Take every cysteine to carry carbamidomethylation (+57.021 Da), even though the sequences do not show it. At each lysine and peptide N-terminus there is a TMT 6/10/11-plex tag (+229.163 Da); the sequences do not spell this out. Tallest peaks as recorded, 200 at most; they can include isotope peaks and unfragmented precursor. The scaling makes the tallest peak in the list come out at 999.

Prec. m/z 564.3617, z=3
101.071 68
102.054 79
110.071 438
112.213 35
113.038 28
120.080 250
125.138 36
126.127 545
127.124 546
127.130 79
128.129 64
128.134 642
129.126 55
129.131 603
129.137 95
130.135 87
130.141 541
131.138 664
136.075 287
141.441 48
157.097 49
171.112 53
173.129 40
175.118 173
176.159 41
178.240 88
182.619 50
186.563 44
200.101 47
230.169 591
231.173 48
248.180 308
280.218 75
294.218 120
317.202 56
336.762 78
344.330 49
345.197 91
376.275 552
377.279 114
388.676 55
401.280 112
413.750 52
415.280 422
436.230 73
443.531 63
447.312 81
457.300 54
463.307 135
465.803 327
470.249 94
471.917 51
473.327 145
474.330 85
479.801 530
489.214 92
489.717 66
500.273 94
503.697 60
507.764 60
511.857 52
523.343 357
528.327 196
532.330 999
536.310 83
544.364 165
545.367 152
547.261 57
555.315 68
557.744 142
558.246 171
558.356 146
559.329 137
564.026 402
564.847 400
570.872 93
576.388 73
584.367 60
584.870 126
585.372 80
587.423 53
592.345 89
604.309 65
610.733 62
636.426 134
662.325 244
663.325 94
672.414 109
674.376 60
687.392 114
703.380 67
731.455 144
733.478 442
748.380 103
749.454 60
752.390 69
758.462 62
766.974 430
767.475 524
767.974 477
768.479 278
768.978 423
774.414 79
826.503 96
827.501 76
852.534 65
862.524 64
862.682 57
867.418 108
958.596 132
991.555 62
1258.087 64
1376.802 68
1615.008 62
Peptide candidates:
  KIEEPLFK | 0.99
Modifications: only the fixed ones
Monoisotopic mass: 1690.0638 Da
Precursor mass error: -0.3 ppm
Bond coverage: 7 of 7
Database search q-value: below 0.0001
Protein match: Protein phosphatase 2 regulatory subunit B'alpha (PPP2R5A, A0ABI7W7L7)
Protein positions: 503-510
Precursor neutral mass: 1690.063 Da
Assignments: 102.054 imm(E) | 120.080 imm(F) | 126.127 tag reporter | 127.124 tag reporter | 127.130 tag reporter | 128.129 tag reporter | 128.134 tag reporter | 129.126 tag reporter | 129.131 tag reporter | 129.137 tag reporter | 130.135 tag reporter | 130.141 tag reporter | 131.138 tag reporter | 230.169 cleaved tag | 231.173 cleaved tag 13C | 294.218 b(1)++ | 376.275 y(1) | 377.279 y(1) 13C | 415.280 b(3)++ | 479.801 b(4)++ | 523.343 y(2) | 528.327 b(5)++ | 558.356 precursor-H2O+++ | 584.870 b(6)++ | 585.372 b(6)++ 13C | 587.423 b(1) | 636.426 y(3) | 733.478 y(4) | 862.524 y(5) | 958.596 b(4) | 991.555 y(6)

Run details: The sample comes from Felis catus. The study profiles metabolic reprogramming in the kidneys of domestic cats with spontaneous chronic kidney disease, comparing healthy controls, early-stage (IRIS 1/2) and late-stage (IRIS 3/4) CKD. Renal cortex and medulla proteomes were measured with TMT 6-plex multiplexing, with pooled reference channels in every set, alongside serum metabolomics and tissue RNA-seq. Sample conditions: material: kidney cortex. Digestion: trypsin. The instrument was Orbitrap Fusion Lumos.